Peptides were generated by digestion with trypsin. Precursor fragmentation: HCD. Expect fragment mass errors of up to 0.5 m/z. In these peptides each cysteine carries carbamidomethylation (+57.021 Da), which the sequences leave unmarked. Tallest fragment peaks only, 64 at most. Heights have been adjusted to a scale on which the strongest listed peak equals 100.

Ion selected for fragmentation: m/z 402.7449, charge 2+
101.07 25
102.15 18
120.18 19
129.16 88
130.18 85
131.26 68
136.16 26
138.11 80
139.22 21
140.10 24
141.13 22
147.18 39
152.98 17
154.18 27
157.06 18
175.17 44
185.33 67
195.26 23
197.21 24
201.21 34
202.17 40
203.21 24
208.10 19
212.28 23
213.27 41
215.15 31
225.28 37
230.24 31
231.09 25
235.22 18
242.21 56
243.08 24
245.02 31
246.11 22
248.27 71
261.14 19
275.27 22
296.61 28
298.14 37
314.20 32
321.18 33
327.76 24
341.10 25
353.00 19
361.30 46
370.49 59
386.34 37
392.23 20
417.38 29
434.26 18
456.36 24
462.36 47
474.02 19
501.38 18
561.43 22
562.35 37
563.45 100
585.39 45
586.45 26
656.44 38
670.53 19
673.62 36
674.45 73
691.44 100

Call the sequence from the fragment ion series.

Since the precursor at m/z 402.7449 has charge 2+, its neutral mass is 803.475 Da.

The y series goes from the C-terminus, and its starting value is water plus a proton (19.018):
y1 147.18: +128.16 = K/Q
y2 248.27: +101.09 = T
y3 361.30: +113.03 = L/I
y4 462.36: +101.06 = T
y5 563.45: +101.09 = T
y6 691.44: +127.99 = K/Q
Delta (MH+ - last y): 113.04 = L/I

Assigned peptide IQTTLTK, theoretical mass 803.475 Da. The ladders do not distinguish L from I or K from Q.

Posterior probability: 99%
What each peak is:
  129.16 y1-18
  147.18 y1
  242.21 b2
  248.27 y2
  361.30 y3
  462.36 y4
  563.45 y5
  691.44 y6